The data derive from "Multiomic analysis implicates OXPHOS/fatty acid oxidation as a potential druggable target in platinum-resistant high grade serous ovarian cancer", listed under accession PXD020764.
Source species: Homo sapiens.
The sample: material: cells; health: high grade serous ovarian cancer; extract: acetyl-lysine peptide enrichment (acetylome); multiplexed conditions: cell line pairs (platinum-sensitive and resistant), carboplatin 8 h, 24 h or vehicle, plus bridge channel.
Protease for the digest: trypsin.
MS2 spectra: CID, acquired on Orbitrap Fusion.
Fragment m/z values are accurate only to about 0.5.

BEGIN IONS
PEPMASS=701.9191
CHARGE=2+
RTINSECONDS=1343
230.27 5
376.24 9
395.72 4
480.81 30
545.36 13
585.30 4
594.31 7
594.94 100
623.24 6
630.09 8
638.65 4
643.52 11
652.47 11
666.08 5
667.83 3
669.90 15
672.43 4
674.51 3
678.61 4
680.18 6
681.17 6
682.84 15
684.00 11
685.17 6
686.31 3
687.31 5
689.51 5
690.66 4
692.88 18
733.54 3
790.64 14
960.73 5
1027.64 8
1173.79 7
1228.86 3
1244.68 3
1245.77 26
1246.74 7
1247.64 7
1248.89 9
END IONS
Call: [Acetyl]-GDVEK[Acetyl]GK[TMT6plex]K[TMT6plex] - 0.99
Modifications: acetylation on the N-terminus, acetylation on K5, a TMT 6/10/11-plex tag on K7 and a TMT 6/10/11-plex tag on K8
Elemental formula: C56[13C]8H109N13[15N]2O19
Calculated monoisotopic mass: 1401.8233 Da
Matched intensity: 54%
Cleavages seen: 6 of 7
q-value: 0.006
Explained peaks:
376.24,y1
480.81,y4 2+
545.36,y5 2+
585.30,a5
594.94,y6 2+
643.52,y7-H2O 2+
652.47,y7 2+ or b6-H2O
692.88,precursor-H2O 2+
733.54,y2
790.64,y3
960.73,y4
1027.64,b7